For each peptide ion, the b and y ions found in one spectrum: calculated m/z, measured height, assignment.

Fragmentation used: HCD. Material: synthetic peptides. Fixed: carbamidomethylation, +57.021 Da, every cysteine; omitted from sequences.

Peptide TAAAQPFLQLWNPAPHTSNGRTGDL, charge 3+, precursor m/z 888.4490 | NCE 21
m/z 173.092; height 7.0; assignment b2 | m/z 244.129; height 11.7; assignment b3 | m/z 315.166; height 13.8; assignment b4
m/z 443.225; height 23.1; assignment b5 | m/z 577.781; height 5.4; assignment y11++ | m/z 613.300; height 2.1; assignment y12++
m/z 661.826; height 7.4; assignment y13++ | m/z 687.346; height 1.7; assignment b7 | m/z 718.847; height 7.3; assignment y14++
m/z 800.430; height 3.2; assignment b8 | m/z 811.887; height 6.6; assignment y15++ | m/z 868.429; height 10.3; assignment y16++
m/z 932.458; height 8.8; assignment y17++ | m/z 989.000; height 5.6; assignment y18++ | m/z 1062.535; height 5.3; assignment y19++
m/z 1111.061; height 100.0; assignment y20++ | m/z 1130.074; height 4.3; assignment b21++ | m/z 1154.555; height 3.9; assignment y11
m/z 1175.090; height 10.1; assignment y21++ | m/z 1210.609; height 7.0; assignment y22++ | m/z 1246.127; height 2.0; assignment y23++
m/z 1322.645; height 3.9; assignment y13 | m/z 1341.695; height 2.1; assignment b12 | m/z 1436.688; height 2.1; assignment y14

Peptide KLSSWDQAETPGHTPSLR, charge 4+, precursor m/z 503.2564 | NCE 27
m/z 175.119; height 4.8; assignment y1 | m/z 242.186; height 7.1; assignment b2 | m/z 288.828; height 11.4; assignment y8+++
m/z 301.668; height 5.0; assignment b5++ | m/z 322.510; height 1.6; assignment y9+++ | m/z 329.218; height 5.3; assignment b3
m/z 355.701; height 9.7; assignment y6++ | m/z 359.182; height 10.0; assignment b6++ | m/z 384.212; height 6.3; assignment y7++
m/z 416.250; height 7.5; assignment b4 | m/z 423.211; height 5.7; assignment b7++ | m/z 431.890; height 1.6; assignment y12+++
m/z 432.738; height 100.0; assignment y8++ | m/z 458.730; height 2.3; assignment b8++ | m/z 472.288; height 23.2; assignment y4
m/z 483.262; height 64.0; assignment y9++ | m/z 547.783; height 35.3; assignment y10++ | m/z 573.336; height 14.7; assignment y5
m/z 583.302; height 66.7; assignment y11++ | m/z 602.330; height 18.7; assignment b5 | m/z 647.331; height 10.5; assignment y12++
m/z 704.844; height 5.0; assignment y13++ | m/z 717.357; height 33.3; assignment b6 | m/z 767.416; height 6.6; assignment y7
m/z 845.415; height 20.0; assignment b7 | m/z 864.469; height 16.4; assignment y8 | m/z 916.452; height 6.9; assignment b8
m/z 965.516; height 1.7; assignment y9

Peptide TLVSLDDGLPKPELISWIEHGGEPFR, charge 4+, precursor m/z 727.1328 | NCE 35
m/z 175.119; height 21.7; assignment y1 | m/z 215.139; height 100.0; assignment b2 | m/z 314.207; height 16.1; assignment b3
m/z 400.196; height 25.7; assignment y7++ | m/z 419.240; height 21.1; assignment y3 | m/z 464.717; height 8.2; assignment y8++
m/z 521.259; height 4.6; assignment y9++ | m/z 605.304; height 8.9; assignment y5 | m/z 614.299; height 7.7; assignment y10++
m/z 629.350; height 5.3; assignment b6 | m/z 632.332; height 9.9; assignment y16+++ | m/z 657.815; height 7.8; assignment y11++
m/z 662.326; height 39.6; assignment y6 | m/z 664.683; height 10.2; assignment y17+++ | m/z 683.367; height 6.6; assignment b13++
m/z 714.357; height 4.9; assignment y12++ | m/z 721.385; height 17.2; assignment y19+++ | m/z 759.727; height 6.5; assignment y20+++
m/z 770.899; height 5.6; assignment y13++ | m/z 798.069; height 9.7; assignment y21+++ | m/z 799.385; height 30.7; assignment y7
m/z 835.764; height 10.6; assignment y22+++ | m/z 864.775; height 37.6; assignment y23+++ | m/z 883.947; height 45.3; assignment y15++
m/z 897.797; height 21.5; assignment y24+++ | m/z 928.427; height 28.5; assignment y8 | m/z 996.521; height 47.3; assignment y17++
m/z 1041.511; height 16.3; assignment y9 | m/z 1081.573; height 6.6; assignment y19++ | m/z 1314.623; height 13.9; assignment y11

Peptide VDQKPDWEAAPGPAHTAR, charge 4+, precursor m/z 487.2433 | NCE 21
m/z 175.119; height 1.3; assignment y1 | m/z 215.103; height 14.0; assignment b2 | m/z 269.480; height 11.2; assignment y8+++
m/z 293.159; height 2.5; assignment y9+++ | m/z 326.680; height 6.6; assignment y6++ | m/z 343.161; height 3.5; assignment b3
m/z 347.204; height 1.6; assignment y3 | m/z 355.191; height 5.6; assignment y7++ | m/z 359.853; height 1.4; assignment y11+++
m/z 403.717; height 100.0; assignment y8++ | m/z 435.211; height 3.3; assignment b7++ | m/z 439.236; height 18.8; assignment y9++
m/z 474.754; height 31.5; assignment y10++ | m/z 492.572; height 2.3; assignment y14+++ | m/z 499.733; height 16.9; assignment b8++
m/z 535.251; height 18.7; assignment b9++ | m/z 539.275; height 11.2; assignment y11++ | m/z 570.770; height 5.5; assignment b10++
m/z 577.957; height 24.8; assignment y16+++ | m/z 616.299; height 55.1; assignment y17+++ | m/z 652.353; height 2.1; assignment y6
m/z 683.336; height 2.7; assignment b6 | m/z 709.374; height 3.9; assignment y7 | m/z 738.355; height 9.9; assignment y14++
m/z 806.427; height 11.0; assignment y8 | m/z 869.415; height 4.8; assignment b7

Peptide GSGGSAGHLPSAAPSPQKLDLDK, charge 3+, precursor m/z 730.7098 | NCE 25
m/z 147.113; height 17.0; assignment y1 | m/z 262.140; height 10.1; assignment y2 | m/z 375.224; height 20.8; assignment y3
m/z 478.774; height 34.2; assignment y8++ | m/z 490.233; height 17.9; assignment b12++ | m/z 522.290; height 5.8; assignment y9++
m/z 525.752; height 21.9; assignment b13++ | m/z 570.817; height 100.0; assignment y10++ | m/z 574.278; height 7.9; assignment b14++
m/z 606.335; height 26.0; assignment y11++ | m/z 611.253; height 12.5; assignment b8 | m/z 617.794; height 8.3; assignment b15++
m/z 724.337; height 49.1; assignment b9 | m/z 733.896; height 43.6; assignment y14++ | m/z 790.438; height 16.0; assignment y15++
m/z 858.968; height 10.1; assignment y16++ | m/z 859.488; height 16.3; assignment y7 | m/z 887.478; height 30.4; assignment y17++
m/z 908.453; height 52.3; assignment b20++ | m/z 922.997; height 14.3; assignment y18++ | m/z 956.541; height 29.4; assignment y8
m/z 979.459; height 24.1; assignment b12 | m/z 1022.508; height 26.0; assignment b22++ | m/z 1023.534; height 35.2; assignment y21++
m/z 1043.573; height 11.7; assignment y9 | m/z 1050.496; height 55.8; assignment b13 | m/z 1140.626; height 51.4; assignment y10
m/z 1234.581; height 8.2; assignment b15

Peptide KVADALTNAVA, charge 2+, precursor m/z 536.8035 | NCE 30
m/z 189.123; height 20.9; assignment y2 | m/z 228.171; height 1.2; assignment b2 | m/z 260.160; height 1.2; assignment y3
m/z 299.208; height 1.6; assignment b3 | m/z 299.682; height 2.9; assignment b6++ | m/z 407.227; height 15.1; assignment b8++
m/z 414.235; height 3.8; assignment b4 | m/z 442.745; height 51.1; assignment b9++ | m/z 485.272; height 7.0; assignment b5
m/z 492.280; height 0.6; assignment b10++ | m/z 598.356; height 18.5; assignment b6 | m/z 699.404; height 10.5; assignment b7
m/z 813.446; height 45.4; assignment b8 | m/z 845.436; height 2.2; assignment y9 | m/z 884.484; height 100.0; assignment b9
m/z 983.552; height 2.0; assignment b10

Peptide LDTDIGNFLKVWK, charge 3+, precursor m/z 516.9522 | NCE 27
m/z 147.113; height 7.3; assignment y1 | m/z 229.118; height 36.9; assignment b2 | m/z 330.166; height 4.5; assignment b3
m/z 333.192; height 11.1; assignment y2 | m/z 410.758; height 1.2; assignment y6++ | m/z 432.261; height 5.5; assignment y3
m/z 445.193; height 5.5; assignment b4 | m/z 467.779; height 1.6; assignment y7++ | m/z 496.290; height 22.7; assignment y8++
m/z 552.832; height 39.6; assignment y9++ | m/z 558.277; height 0.9; assignment b5 | m/z 560.355; height 6.1; assignment y4
m/z 610.345; height 27.1; assignment y10++ | m/z 660.869; height 100.0; assignment y11++ | m/z 673.440; height 5.6; assignment y5
m/z 701.872; height 0.6; assignment b12++ | m/z 718.383; height 69.4; assignment y12++ | m/z 820.508; height 4.3; assignment y6
m/z 876.410; height 1.1; assignment b8 | m/z 934.551; height 4.2; assignment y7 | m/z 991.572; height 19.0; assignment y8
m/z 1104.656; height 3.5; assignment y9 | m/z 1219.683; height 0.5; assignment y10

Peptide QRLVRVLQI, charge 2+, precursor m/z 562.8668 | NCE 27
m/z 132.102; height 16.8; assignment y1 | m/z 260.160; height 20.4; assignment y2 | m/z 285.167; height 28.5; assignment b2
m/z 327.214; height 17.0; assignment b5++ | m/z 376.748; height 11.1; assignment b6++ | m/z 433.290; height 31.2; assignment b7++
m/z 497.319; height 100.0; assignment b4 | m/z 727.482; height 12.2; assignment y6 | m/z 840.567; height 65.4; assignment y7

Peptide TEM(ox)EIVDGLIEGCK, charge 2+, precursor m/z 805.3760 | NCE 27
m/z 147.113; height 8.3; assignment y1 | m/z 364.165; height 22.4; assignment y3 | m/z 378.133; height 15.4; assignment b3
m/z 493.208; height 20.4; assignment y4 | m/z 507.176; height 40.7; assignment b4 | m/z 606.292; height 22.7; assignment y5
m/z 620.260; height 17.4; assignment b5 | m/z 690.331; height 17.3; assignment y12++ | m/z 776.397; height 40.7; assignment y7
m/z 891.424; height 50.5; assignment y8 | m/z 990.492; height 100.0; assignment y9 | m/z 1103.577; height 37.6; assignment y10
m/z 1232.619; height 21.7; assignment y11

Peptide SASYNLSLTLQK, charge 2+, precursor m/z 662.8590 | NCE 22
m/z 147.113; height 18.5; assignment y1 | m/z 159.076; height 37.1; assignment b2 | m/z 246.108; height 28.2; assignment b3
m/z 275.171; height 17.1; assignment y2 | m/z 388.255; height 18.5; assignment y3 | m/z 409.172; height 6.5; assignment b4
m/z 458.777; height 3.7; assignment y8++ | m/z 489.303; height 42.2; assignment y4 | m/z 523.215; height 11.5; assignment b5
m/z 540.308; height 9.3; assignment y9++ | m/z 583.824; height 43.6; assignment y10++ | m/z 602.387; height 21.7; assignment y5
m/z 636.299; height 19.6; assignment b6 | m/z 689.419; height 100.0; assignment y6 | m/z 723.331; height 3.4; assignment b7
m/z 802.503; height 34.1; assignment y7 | m/z 836.415; height 3.7; assignment b8 | m/z 916.546; height 51.7; assignment y8
m/z 937.463; height 3.0; assignment b9 | m/z 1050.547; height 1.5; assignment b10 | m/z 1079.609; height 18.5; assignment y9
m/z 1166.642; height 26.8; assignment y10 | m/z 1178.605; height 3.3; assignment b11